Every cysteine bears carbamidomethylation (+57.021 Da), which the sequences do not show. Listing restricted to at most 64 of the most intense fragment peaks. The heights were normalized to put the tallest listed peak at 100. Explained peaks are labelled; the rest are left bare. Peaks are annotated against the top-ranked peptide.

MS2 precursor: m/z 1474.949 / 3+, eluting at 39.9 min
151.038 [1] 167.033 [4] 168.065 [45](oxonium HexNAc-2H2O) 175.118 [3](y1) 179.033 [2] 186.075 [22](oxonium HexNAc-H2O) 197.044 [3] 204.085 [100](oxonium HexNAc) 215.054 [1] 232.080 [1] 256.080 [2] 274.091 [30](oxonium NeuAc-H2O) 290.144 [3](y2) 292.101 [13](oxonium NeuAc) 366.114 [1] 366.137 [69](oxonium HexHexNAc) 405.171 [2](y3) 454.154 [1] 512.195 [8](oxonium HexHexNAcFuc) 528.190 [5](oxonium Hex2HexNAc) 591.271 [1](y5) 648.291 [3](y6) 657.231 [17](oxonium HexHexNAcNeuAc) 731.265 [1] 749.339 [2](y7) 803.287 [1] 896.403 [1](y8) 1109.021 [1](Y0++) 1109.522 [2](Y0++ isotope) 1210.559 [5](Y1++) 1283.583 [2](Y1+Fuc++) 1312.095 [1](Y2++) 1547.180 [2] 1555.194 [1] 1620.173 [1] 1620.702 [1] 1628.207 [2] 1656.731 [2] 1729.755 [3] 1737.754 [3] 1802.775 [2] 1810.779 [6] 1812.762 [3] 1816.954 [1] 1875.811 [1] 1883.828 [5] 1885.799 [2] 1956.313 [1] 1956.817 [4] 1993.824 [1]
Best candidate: SLGSGGSVSQLFSNFTGSVDDR, glycosylated (about 2206 Da of glycan, composition uncertain)
Confidence in the match: 0.90
Precursor neutral mass: 4421.825 Da

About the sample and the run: For digestion, trypsin was used. The fragments were produced by HCD.